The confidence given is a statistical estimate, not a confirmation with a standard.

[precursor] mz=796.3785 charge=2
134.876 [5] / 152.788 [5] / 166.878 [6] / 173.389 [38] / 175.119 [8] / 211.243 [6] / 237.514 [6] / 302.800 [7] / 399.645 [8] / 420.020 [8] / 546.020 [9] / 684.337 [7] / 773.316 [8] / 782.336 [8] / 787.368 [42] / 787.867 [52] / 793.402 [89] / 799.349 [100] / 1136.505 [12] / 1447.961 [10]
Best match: RPNANMDPYVVC[Carbamidomethyl]R
Posterior probability: 0.90
Elemental formula: C66H106N22O20S2; Intensity explained: 73%; Cleavages seen: 3 of 12; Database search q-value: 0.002; From protein: Glutamine synthetase (glnII, A0A0D8FUH5); Location: 309-321; Precursor neutral mass: 1590.742 Da; Order not fixed by the main ion series: R1-M6, P8-C12
Matched peaks: b7 at 799.349, y6 at 793.402, precursor-NH3 2+ at 787.867, precursor-H2O 2+ at 787.368, y9-NH3 at 1136.505, b7-NH3 at 782.336, y1 at 175.119, b6 at 684.337

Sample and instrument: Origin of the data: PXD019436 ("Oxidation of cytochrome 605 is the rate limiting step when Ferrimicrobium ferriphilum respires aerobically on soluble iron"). The sample comes from Ferrimicrobium acidiphilum DSM 19497. Sample details: run type: fraction series; strain: DSM 19497; material: cells; fraction: basic reverse phase fraction 07. The digestion used trypsin. Data were collected with HCD fragmentation on Orbitrap Fusion.